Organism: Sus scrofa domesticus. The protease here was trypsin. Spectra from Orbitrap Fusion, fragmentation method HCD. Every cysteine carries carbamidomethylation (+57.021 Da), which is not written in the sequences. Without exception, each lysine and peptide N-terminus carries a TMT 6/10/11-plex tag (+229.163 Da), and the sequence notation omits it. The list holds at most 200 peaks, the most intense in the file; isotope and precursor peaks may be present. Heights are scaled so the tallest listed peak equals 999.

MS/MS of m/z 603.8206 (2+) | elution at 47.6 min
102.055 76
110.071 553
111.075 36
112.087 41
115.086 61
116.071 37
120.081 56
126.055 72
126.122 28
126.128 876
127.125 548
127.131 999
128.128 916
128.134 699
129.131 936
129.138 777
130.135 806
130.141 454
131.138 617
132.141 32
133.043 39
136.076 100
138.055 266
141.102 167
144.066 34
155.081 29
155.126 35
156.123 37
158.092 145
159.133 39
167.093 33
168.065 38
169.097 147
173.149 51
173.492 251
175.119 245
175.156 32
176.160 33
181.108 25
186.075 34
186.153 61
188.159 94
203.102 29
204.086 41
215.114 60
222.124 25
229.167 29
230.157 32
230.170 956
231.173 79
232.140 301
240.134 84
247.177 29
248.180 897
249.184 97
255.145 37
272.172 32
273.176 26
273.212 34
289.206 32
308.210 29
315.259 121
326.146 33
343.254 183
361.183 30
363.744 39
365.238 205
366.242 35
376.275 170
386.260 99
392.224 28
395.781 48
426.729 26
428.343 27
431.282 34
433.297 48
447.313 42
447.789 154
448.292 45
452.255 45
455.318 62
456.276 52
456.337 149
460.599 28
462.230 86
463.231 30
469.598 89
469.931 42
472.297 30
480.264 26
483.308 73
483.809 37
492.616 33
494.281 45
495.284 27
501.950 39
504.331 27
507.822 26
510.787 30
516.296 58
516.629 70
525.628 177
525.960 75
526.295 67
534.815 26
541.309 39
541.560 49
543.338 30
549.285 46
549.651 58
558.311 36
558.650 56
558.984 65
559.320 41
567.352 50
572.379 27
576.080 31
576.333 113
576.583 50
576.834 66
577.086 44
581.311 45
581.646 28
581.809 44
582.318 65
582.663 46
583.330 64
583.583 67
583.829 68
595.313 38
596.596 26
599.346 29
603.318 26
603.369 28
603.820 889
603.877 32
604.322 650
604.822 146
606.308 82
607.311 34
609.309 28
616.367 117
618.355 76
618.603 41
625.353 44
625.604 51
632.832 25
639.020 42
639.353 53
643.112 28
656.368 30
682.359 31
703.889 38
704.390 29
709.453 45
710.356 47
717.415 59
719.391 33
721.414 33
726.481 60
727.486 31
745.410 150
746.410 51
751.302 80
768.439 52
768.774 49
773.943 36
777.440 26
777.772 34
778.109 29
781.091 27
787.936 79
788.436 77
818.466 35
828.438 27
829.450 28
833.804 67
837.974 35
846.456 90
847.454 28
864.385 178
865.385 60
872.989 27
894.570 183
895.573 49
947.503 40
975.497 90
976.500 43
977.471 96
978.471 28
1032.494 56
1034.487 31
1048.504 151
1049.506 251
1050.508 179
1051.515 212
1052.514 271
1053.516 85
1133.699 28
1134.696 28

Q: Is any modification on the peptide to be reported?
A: No, none.

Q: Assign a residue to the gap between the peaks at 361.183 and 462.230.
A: The spacing of 101.047 matches threonine (T), whose residue mass is 101.048.

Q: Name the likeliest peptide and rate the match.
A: LLCETEGR (very high, 99%)

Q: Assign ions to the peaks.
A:
Imm-E	102.055
Imm-R-NH3	112.087
tag reporter	126.122
tag reporter	126.128
tag reporter	127.125
tag reporter	127.131
tag reporter	128.128
tag reporter	128.134
tag reporter	129.131
tag reporter	129.138
tag reporter	130.135
tag reporter	130.141
tag reporter	131.138
tag reporter M+1	132.141
Imm-C(cam)	133.043
y1-NH3	158.092
y1	175.119
y2-NH3	215.114
intact tag	230.170
intact tag M+1	231.173
y2	232.140
a1	315.259
b1	343.254
y3	361.183
a2	428.343
b2	456.337
y4	462.230
y4 M+1	463.231
precursor^2	603.820
precursor^2 M+1	604.322
precursor^2 M+2	604.822
b3	616.367
a4	717.415
b4	745.410
b4 M+1	746.410
y6	751.302
a5	818.466
b5	846.456
b5 M+1	847.454
y7	864.385
y7 M+1	865.385
a6	947.503
b6	975.497
b6 M+1	976.500

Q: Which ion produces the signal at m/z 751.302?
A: That's y6 at m/z 751.302, in other words the last 6 residues (CETEGR), charge 1+.

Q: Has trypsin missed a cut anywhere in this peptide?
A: Count: 0.